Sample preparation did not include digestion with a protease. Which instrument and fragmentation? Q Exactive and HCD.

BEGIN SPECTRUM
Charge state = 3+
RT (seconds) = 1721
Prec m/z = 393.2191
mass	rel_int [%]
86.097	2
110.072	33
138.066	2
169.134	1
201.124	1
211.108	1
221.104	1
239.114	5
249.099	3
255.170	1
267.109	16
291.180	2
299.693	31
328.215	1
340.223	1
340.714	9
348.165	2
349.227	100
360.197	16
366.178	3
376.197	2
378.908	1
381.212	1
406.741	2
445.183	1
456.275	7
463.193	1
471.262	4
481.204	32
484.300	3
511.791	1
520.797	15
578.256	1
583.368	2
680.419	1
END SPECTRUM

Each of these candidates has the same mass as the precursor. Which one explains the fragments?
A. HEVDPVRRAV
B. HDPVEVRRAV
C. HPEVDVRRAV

The answer is HEVDPVRRAV, option A. Series b and y, matched ions: 8 for A, 2 for B and 2 for C.

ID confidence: 99%
Peak annotations:
349.23  y6^2+
406.74  y7^2+
456.28  y8^2+
520.80  y9^2+
267.11  b2
366.18  b3
481.20  b4
578.26  b5
484.30  y4-17
583.37  y5-17
680.42  y6-17
340.71  y6-17^2+
511.79  y9-18^2+
249.10  b2-18
348.17  b3-18
463.19  b4-18
239.11  a2
110.07  imm(H)